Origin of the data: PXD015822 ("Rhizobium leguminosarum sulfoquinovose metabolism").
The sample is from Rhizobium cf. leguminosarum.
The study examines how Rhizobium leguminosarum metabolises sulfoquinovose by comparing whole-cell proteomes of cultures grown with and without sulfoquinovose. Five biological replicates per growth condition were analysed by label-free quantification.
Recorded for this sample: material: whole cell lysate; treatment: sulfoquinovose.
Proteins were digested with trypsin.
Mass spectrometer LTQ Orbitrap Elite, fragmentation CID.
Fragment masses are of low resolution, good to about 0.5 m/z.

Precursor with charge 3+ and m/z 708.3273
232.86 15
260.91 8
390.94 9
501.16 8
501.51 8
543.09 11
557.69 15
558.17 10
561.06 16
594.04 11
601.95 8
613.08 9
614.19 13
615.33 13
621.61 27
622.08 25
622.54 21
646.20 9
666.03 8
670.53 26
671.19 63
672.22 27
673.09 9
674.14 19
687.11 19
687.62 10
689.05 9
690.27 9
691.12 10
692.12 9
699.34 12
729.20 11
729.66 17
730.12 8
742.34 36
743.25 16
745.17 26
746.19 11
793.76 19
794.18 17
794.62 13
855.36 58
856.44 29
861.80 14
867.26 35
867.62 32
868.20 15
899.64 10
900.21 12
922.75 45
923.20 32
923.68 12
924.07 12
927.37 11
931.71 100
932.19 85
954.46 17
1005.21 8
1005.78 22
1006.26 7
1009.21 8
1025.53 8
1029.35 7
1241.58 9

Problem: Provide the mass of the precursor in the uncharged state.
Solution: 2121.960 Da, found by subtracting 1.00728 from the m/z and multiplying the difference by 3.

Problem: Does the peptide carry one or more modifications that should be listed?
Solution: The answer is yes: oxidation on M4.

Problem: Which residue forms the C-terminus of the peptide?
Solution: Arginine, symbol R.

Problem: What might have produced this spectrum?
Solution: LFEM[Oxidation]EDVELNFHEDALR [0.99]

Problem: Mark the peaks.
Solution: b2 260.91; y8++ 501.51; y9++ 557.69; b5 666.03; y12++ 729.66; y13++ 793.76; y14++ 867.26; y15++ 931.71; y16++ 1005.78; b8 1009.21

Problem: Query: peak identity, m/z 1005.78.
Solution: mz=1005.78; ion=y16++; description=the last 16 residues (FEMEDVELNFHEDALR), charge 2+

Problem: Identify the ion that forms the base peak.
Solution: m/z 931.71 corresponds to y15++, i.e. the last 15 residues (EMEDVELNFHEDALR), charge 2+.

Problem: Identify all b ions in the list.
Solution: b2, b5 and b8.

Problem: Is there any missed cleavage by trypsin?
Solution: Missed cleavages: none.